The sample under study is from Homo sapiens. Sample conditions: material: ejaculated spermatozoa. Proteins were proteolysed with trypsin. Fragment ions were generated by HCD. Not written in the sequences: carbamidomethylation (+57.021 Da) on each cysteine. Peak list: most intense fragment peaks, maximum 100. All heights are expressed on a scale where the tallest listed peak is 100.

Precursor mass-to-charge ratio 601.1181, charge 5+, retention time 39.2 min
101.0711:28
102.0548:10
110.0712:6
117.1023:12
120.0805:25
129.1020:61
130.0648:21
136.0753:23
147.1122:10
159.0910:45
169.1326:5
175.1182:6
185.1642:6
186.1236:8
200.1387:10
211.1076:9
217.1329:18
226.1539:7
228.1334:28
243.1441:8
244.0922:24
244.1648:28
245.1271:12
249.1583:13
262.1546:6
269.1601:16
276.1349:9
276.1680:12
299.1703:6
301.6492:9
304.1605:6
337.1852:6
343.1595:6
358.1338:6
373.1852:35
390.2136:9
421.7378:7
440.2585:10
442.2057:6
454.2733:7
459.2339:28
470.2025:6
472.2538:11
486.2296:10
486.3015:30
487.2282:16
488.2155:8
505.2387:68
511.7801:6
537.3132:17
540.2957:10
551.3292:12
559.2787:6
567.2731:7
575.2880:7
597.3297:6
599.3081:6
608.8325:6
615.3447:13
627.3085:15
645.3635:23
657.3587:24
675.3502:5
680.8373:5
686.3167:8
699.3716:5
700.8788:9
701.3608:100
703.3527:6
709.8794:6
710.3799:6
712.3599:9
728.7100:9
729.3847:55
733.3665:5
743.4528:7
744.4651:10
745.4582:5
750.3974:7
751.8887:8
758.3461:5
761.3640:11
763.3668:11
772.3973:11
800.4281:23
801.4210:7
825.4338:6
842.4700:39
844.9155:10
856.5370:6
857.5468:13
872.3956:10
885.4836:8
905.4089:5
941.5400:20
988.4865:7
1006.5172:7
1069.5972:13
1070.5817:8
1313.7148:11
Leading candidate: KFNDPVVQADM(ox)KLWPFQVINEGGKPK
ID confidence: 99%
Modified residues: oxidation on M11
Molecular formula: C138H213N35O38S
Precursor error: +0.3 ppm
Share of listed intensity explained: 64%
Bonds covered: 17 of 25
Source protein: Heat shock 70 kDa protein 1-like (HSPA1L, P34931)
Residues the ladder does not order: K1-F2, Q8-L13, G22-K24
Peak annotations: 147.11 y1 | 244.16 y2 | 486.30 y5 | 615.34 y6 | 729.38 y7 | 842.47 y8 | 421.74 y8++ | 941.54 y9 | 1069.60 y10 | 608.83 y11++ | 1313.71 y12 | 657.36 y12++ | 750.40 y13++ | 276.17 b2 | 390.21 b3 | 505.24 b4 | 301.65 b5++ | 701.36 b6 | 800.43 b7 | 751.89 b13++ | 844.92 b14++ | 129.10 y1-H2O | 226.15 y2-H2O | 597.33 y6-H2O | 299.17 y6-H2O++ | 712.36 y7-NH3 | 825.43 y8-NH3 | 373.19 b3-NH3 | 487.23 b4-H2O | 488.22 b4-NH3 | 186.12 internal GK | 200.14 internal VQ-CO | 217.13 internal PF-CO | 228.13 internal VQ | 243.14 internal GGK | 244.09 internal NE | 245.13 internal PF | 276.13 internal M(ox)K | 358.13 internal NEGG | 472.25 internal PFQV | 101.07 immonium Q | 102.05 immonium E | 120.08 immonium F | 159.09 immonium W